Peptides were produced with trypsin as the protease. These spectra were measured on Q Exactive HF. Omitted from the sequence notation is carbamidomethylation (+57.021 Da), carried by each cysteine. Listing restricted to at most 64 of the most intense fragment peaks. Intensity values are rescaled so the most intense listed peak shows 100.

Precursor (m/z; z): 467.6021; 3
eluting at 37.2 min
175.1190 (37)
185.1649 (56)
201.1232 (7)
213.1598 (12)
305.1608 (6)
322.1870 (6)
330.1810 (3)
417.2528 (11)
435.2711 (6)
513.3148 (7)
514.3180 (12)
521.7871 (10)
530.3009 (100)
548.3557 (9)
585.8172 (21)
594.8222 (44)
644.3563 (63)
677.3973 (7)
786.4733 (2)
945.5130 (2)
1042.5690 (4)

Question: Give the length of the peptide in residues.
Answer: The peptide is 11 residues long.

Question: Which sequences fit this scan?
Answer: LVEPERQ[+0.9840]IIFR, probability 99%

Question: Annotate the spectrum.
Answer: 175.1190 y1; 322.1870 y2; 435.2711 y3; 548.3557 y4; 677.3973 y5; 417.2528 y6++; 530.3009 y8++; 594.8222 y9++; 644.3563 y10++; 213.1598 b2; 305.1608 y2-NH3; 945.5130 y7-NH3; 1042.5690 y8-NH3; 521.7871 y8-NH3++; 585.8172 y9-H2O++; 185.1649 a2

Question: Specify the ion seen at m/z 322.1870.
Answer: That peak, m/z 322.1870, is y2: the last 2 residues (FR), charge 1+.

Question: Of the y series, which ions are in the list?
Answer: y1, y2, y3, y4, y5, y6, y8, y9 and y10.

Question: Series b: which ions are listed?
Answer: b2.